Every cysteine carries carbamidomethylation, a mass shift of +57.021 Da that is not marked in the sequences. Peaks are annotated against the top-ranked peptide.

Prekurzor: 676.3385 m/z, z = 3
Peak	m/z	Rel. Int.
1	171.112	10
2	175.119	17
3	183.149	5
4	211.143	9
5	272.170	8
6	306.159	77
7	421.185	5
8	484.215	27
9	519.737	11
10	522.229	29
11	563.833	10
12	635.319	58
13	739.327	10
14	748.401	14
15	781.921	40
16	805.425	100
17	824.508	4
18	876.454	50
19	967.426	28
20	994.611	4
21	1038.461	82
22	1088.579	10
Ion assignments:
805.425  y7
1038.461  b10
306.159  y2
635.319  y5
876.454  y8
522.229  y4
967.426  b9
484.215  b9^2
175.119  y1
748.401  y6
519.737  b10^2
171.112  int GL
739.327  b7
421.185  y3
Proposed peptide: EAHLCAGLDALAGILTDMR (99%)
PTMs: only the fixed ones
Theoretical neutral mass: 2025.9976 Da
Precursor mass error: -1.9 ppm
Intensity explained: 85%
Cleavages seen: 11 of 18
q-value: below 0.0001
Source protein: 2-amino-4-hydroxy-6-hydroxymethyldihydropteridine diphosphokinase (PP_0393, Q88QU3)
Protein positions: 17-35
Organism: Pseudomonas putida

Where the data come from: Species of origin: Pseudomonas putida KT2440. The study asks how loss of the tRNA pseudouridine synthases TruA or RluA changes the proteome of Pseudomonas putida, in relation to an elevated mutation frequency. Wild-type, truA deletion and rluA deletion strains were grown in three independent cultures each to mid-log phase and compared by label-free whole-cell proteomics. enzyme=trypsin. Spectra from LTQ Orbitrap XL.